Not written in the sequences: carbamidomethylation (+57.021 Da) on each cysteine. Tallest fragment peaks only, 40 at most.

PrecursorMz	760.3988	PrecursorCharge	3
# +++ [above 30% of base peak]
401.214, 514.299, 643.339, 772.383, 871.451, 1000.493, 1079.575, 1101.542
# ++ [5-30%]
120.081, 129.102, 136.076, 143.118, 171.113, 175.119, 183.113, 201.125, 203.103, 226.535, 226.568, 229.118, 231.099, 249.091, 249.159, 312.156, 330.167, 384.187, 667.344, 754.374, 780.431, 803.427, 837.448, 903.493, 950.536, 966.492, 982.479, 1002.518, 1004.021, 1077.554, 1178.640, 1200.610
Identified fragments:
175.12: y1
401.21: y3
514.30: y4
643.34: y5
772.38: y6
871.45: y7
1000.49: y8
1101.54: y9
1200.61: y10
667.34: b5
780.43: b6
837.45: b7
950.54: b8
1079.58: b9
1178.64: b10
384.19: y3-NH3
754.37: y6-H2O
982.48: y8-H2O
249.16: a2
143.12: int LG-CO
171.11: int LG
183.11: int VT-H2O
201.13: int VT
203.10: int TE-CO
229.12: int EV
231.10: int TE
312.16: int EVT-H2O
330.17: int EVT
120.08: immonium F
136.08: immonium Y
First choice: LYKDFLGLEVTEVEELPER, 99%
Modifications: none; Calculated monoisotopic mass: 2278.1733 Da; Mass error: +0.6 ppm; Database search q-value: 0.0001; Protein's organism: Fervidobacterium pennivorans

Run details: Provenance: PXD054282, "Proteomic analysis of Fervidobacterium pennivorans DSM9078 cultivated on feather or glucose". The origin of the sample is Fervidobacterium pennivorans DSM 9078. Experimental condition: strain: DSM 9078; genome: CP003260. The digestion used trypsin. Data acquired on Orbitrap Exploris 480.